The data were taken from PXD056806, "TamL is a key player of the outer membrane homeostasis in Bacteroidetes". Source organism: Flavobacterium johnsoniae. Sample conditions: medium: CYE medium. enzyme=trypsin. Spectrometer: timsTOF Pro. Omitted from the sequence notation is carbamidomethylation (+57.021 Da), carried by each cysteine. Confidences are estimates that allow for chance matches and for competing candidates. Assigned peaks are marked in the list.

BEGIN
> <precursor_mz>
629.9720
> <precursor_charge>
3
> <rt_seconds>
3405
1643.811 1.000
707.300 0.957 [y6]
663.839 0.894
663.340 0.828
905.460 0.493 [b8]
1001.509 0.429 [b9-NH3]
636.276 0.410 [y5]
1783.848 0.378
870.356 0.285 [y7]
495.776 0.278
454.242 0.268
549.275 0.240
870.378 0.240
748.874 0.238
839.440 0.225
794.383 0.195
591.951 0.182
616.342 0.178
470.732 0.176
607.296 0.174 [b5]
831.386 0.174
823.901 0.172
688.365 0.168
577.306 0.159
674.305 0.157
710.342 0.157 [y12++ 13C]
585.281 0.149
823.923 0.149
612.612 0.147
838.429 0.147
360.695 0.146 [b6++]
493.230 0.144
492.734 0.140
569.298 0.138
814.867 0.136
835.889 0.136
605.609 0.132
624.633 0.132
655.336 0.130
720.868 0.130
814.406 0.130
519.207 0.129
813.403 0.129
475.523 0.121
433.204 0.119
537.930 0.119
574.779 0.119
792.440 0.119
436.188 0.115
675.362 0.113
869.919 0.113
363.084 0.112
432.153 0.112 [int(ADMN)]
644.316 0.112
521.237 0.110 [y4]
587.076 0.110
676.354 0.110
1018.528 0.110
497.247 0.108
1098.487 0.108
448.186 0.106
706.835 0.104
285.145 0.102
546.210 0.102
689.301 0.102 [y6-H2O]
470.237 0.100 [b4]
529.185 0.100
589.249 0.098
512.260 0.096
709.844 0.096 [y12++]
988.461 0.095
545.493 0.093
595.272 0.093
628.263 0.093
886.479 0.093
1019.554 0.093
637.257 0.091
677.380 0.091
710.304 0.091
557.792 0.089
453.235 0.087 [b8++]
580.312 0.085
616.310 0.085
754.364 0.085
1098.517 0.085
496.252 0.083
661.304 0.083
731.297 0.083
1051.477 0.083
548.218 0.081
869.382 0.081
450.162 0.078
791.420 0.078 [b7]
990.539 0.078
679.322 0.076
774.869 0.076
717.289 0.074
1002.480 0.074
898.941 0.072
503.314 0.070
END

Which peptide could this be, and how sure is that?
{"NINQHLANLYADMNEK": "99%"}

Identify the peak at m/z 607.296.
The peak at m/z 607.296 is b5: the first 5 residues (NINQH), charge 1+.

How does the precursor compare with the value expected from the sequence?
Theoretical m/z 629.9721; mass error -0.2 ppm.

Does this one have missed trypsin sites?
No, none.